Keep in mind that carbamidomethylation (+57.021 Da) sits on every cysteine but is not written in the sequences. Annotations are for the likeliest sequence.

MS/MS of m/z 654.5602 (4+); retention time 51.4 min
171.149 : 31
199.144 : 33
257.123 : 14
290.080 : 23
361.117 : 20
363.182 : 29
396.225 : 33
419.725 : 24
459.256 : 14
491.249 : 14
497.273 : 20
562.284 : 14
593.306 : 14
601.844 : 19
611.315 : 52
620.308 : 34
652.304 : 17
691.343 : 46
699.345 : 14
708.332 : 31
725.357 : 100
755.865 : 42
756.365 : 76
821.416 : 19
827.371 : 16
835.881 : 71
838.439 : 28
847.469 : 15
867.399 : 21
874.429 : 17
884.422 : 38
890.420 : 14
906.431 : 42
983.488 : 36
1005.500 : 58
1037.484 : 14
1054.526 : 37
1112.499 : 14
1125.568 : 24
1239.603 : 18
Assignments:
ion	m/z
y4	491.249
y5 +A	562.284
y6 +H	699.345
y7 +G	756.365
y8 +Q	884.422
y9 +V	983.488
y10 +A	1054.526
y11 +A	1125.568
y12 +N	1239.603
y12^2	620.308
y14^2 +AA	691.343
y15^2 +E	755.865
y16^2 +C	835.881
y8-NH3	867.399
y16-NH3^2	827.371
int. AAN	257.123
int. CE	290.080
int. CEA	361.117
Potential peptides:
1. [+43.0058]-M[+15.9949]VAAATNNLCEAANAAVQGHASQEK	0.90
Modifications: carbamylation on the N-terminus and oxidation on M1 | Chemical formula: C104H171N35O40S2 | Theoretical neutral mass: 2614.1864 Da | Mass error: +9.7 ppm | Bond coverage: 12 of 24 | Taxon: Homo sapiens | Stretches of unproven order: M1-L9, S22-K25

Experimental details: Sample source (organism): Homo sapiens. Sample conditions: strain: NB4; material: cells; medium: RPMI-1640; method: label-free nanoLC-MS/MS, Q Exactive, Top10 HCD. The enzyme used for digestion was trypsin. The data were collected using HCD fragmentation.